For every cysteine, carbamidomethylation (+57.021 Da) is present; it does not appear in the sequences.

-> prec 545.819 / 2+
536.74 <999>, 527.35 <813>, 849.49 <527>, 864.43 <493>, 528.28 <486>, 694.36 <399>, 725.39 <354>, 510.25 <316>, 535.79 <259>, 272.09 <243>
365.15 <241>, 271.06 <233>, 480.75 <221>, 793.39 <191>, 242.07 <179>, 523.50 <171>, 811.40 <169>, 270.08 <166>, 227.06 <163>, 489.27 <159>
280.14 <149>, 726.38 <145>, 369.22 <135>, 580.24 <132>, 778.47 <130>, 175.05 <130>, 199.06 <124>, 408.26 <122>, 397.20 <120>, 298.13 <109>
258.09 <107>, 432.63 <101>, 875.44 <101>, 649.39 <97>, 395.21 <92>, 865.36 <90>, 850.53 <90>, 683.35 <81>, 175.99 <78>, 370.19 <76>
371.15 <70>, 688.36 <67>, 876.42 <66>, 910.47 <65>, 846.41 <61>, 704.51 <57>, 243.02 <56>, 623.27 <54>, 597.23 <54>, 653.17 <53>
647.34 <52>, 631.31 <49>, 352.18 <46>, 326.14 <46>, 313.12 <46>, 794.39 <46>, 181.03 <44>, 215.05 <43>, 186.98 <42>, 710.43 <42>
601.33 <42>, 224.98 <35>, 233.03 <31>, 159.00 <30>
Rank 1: ILAVNGQDVR[Label:13C(6)]
Probability: 0.99
Modified residues: a heavy SILAC label on R10
Elemental formula: C40[13C]6H81N15O15
Calculated monoisotopic mass: 1089.6238 Da
Cleavages seen: 8 of 9
Taxon: Homo sapiens
Observed mass: 1089.623 Da
Stretches of unproven order: G6-Q7
Ion assignments: 181.03 [y1 +R[Label:13C(6)]] | 395.21 [y3 +DV] | 580.24 [y5 +GQ] | 694.36 [y6 +N] | 864.43 [y8 +AV] | 432.63 [y8 2+] | 489.27 [y9 2+ +L] | 227.06 [b2 +IL] | 298.13 [b3 +A] | 811.40 [b8] | 910.47 [b9 +V] | 846.41 [y8-H2O] | 199.06 [a2] | 369.22 [a4] | 280.14 [y2 or b3-H2O] | 397.20 [b4 or y7 2+] | 793.39 [y7 or b8-H2O] | 536.74 [parent-H2O 2+] | 865.36 [y8 13C]

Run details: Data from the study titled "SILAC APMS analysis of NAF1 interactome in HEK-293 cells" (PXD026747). The sample material stems from Homo sapiens. Affinity purification of GFP-tagged H/ACA RNP proteins (NAF1, NHP2, GAR1) from inducible HEK293 cells with SILAC labelling against control cells without the tagged protein. The aim is to map the interactome and the assembly intermediates of box H/ACA RNPs. The sample: strain: Flp-In T-REx 293; material: cells; time: 3 h induction. Digestion: trypsin. What were the spectra measured on? LTQ Orbitrap Elite. Fragment m/z values are accurate only to about 0.5.